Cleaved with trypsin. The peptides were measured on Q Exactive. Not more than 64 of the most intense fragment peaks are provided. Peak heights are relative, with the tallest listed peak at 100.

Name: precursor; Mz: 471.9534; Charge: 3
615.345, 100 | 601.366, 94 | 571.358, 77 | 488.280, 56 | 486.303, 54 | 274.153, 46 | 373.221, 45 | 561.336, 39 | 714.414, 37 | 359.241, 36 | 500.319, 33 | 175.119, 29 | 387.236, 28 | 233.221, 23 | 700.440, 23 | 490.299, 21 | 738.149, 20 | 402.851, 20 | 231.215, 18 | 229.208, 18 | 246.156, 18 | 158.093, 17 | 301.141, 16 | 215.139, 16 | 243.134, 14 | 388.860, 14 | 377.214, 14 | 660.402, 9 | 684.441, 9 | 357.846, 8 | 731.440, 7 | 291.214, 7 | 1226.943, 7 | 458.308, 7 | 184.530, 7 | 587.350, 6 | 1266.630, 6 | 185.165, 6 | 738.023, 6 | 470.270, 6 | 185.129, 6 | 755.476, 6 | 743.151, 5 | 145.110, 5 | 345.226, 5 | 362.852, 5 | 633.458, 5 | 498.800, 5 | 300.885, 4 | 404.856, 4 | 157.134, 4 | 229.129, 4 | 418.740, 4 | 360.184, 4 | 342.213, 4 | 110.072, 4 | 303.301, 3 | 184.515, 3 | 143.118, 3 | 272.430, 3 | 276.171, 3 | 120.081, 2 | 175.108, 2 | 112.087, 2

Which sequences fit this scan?
(+144.10)-EVLEVVLELAR
Match probability: 0.99

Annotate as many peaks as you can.
615.345,b4
601.366,y5
488.280,y4
486.303,b3
274.153,b1
373.221,b2
714.414,b5
359.241,y3
175.119,y1
700.440,y6
246.156,y2
158.093,y1-NH3
215.139,int(LE-CO)
243.134,int(LE)
458.308,a3
587.350,a4
470.270,y4-H2O
185.129,int(LA)
145.110,cleaved tag
345.226,a2
157.134,int(LA-CO)
229.129,y2-NH3
342.213,y3-NH3
112.087,imm. R-NH3

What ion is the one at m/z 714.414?
m/z 714.414 is b5: the first 5 residues (EVLEV), charge 1+.

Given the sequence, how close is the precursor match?
Error in ppm: +1.6 (calculated m/z 471.9526).